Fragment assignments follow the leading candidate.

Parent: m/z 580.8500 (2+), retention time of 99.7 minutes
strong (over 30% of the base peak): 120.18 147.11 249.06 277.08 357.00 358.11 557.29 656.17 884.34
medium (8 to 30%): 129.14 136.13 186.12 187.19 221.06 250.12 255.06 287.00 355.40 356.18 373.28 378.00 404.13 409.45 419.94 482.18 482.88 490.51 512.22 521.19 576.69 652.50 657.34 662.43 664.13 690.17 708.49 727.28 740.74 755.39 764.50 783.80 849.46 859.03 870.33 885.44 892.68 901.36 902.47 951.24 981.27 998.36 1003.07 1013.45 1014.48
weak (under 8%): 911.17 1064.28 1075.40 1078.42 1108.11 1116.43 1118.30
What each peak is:
m/z 147.11: y1
m/z 373.28: y3
m/z 557.29: y5
m/z 656.17: y6
m/z 755.39: y7
m/z 884.34: y8
m/z 1013.45: y9
m/z 277.08: b2
m/z 901.36: b8
m/z 1014.48: b9
m/z 129.14: y1-H2O
m/z 356.18: y3-NH3
m/z 249.06: a2
m/z 378.00: a3
m/z 885.44: y8 isotope
m/z 902.47: b8 isotope
Potential peptides:
1) FEEVVLALLK | near certain
Chemical formula: C56H93N11O15
Calculated mass: 1159.6853 Da
Precursor mass error: +0.2 ppm
Observed mass: 1159.685 Da
Order not shown by the fragments: L6-A7

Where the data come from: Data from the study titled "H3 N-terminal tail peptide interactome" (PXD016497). Taxonomy: Xenopus laevis. The study asks why the histone variant H3.3, and in particular its serine 31, is required for Xenopus gastrulation. Biotinylated H3.3 N-terminal tail peptides (wild type, S31A, phospho-mimic S31D) were used as baits in pull-downs from interphase or mitotic Xenopus egg extracts to identify proteins attracted or repelled by the S31 change. Recorded for this sample: material: egg extract; extract: biotinylated H3.3 N-terminal tail peptide pull-down, streptavidin beads. The proteins underwent trypsin digestion. Spectra were acquired by HCD fragmentation; the instrument was Orbitrap Fusion. Fragment m/z values are accurate only to about 0.5.